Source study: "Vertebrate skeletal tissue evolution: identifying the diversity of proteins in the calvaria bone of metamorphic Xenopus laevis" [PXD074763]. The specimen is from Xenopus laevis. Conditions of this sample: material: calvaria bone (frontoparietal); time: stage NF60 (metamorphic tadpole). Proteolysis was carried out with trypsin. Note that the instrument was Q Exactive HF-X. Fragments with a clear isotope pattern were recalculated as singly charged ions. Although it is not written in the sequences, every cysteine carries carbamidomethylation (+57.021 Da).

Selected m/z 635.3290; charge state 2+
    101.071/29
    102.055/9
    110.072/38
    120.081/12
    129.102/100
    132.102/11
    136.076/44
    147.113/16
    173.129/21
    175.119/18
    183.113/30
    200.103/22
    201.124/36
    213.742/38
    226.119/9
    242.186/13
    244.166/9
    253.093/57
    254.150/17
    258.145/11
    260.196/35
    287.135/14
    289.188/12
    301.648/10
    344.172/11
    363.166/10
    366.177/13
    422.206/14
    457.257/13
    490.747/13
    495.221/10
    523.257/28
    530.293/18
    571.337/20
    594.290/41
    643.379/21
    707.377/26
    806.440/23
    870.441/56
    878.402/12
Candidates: {"LSAQYLATM[Oxidation]QK": "99%"}
Chemical formula: C55H92N14O18S | Calculated monoisotopic mass: 1268.6435 Da | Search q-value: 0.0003 | Neutral mass: 1268.643 Da
Explained peaks: {"y1-18": 129.10, "y7": 870.44, "imm. Y": 136.08, "y5": 594.29, "b2": 201.12, "b2-18": 183.11, "imm. Q": 101.07, "y4": 523.26, "y6": 707.38, "y7-64": 806.44, "a2": 173.13, "y6-64": 643.38, "y5-64": 530.29, "b3-18": 254.15, "y1": 147.11, "y3": 422.21, "internal-SAQ": 287.14, "y8-18^2": 490.75, "y2-17": 258.15, "internal-AQY": 363.17, "a3": 244.17}